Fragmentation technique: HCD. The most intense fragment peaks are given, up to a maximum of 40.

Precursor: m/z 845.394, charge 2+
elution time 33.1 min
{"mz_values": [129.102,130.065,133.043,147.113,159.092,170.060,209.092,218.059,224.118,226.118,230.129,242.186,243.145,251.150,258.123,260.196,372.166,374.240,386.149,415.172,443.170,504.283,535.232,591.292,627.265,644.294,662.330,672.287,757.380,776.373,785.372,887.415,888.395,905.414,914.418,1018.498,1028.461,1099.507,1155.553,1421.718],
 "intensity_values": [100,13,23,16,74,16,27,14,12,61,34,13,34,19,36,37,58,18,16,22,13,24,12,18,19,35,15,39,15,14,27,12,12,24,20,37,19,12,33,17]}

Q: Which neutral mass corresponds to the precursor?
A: 1688.773 Da. Working: subtract the proton mass 1.00728 from the m/z, then multiply by 2.

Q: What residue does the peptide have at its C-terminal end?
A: L/I, that is, leucine or isoleucine.

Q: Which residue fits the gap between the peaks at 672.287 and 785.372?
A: Subtraction gives 113.085, which matches the residue mass of leucine or isoleucine (L/I) (113.084).

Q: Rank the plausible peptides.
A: WANYHLENAGC(+57.02)NKI (high, 99%)

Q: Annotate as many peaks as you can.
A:
133.043 immonium C(cam)
159.092 immonium W
218.059 internal GC(+57.02)
230.129 a2
242.186 y2-H2O
243.145 internal NK
251.150 internal HL
258.123 b2
260.196 y2
372.166 b3
374.240 y3
415.172 internal NYH
535.232 b4
591.292 y5
644.294 a5
662.330 y6
672.287 b5
757.380 a6
776.373 y7
785.372 b6
888.395 y8-NH3
905.414 y8
914.418 b7
1018.498 y9
1028.461 b8
1155.553 y10

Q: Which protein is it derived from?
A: Plastin-2 (LCP1, P13796), residues 273 to 286.

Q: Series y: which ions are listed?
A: y2, y3, y5, y6, y7, y8, y9 and y10.

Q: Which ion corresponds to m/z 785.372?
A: The annotation at m/z 785.372 is b6, which stands for the first 6 residues (WANYHL), charge 1+.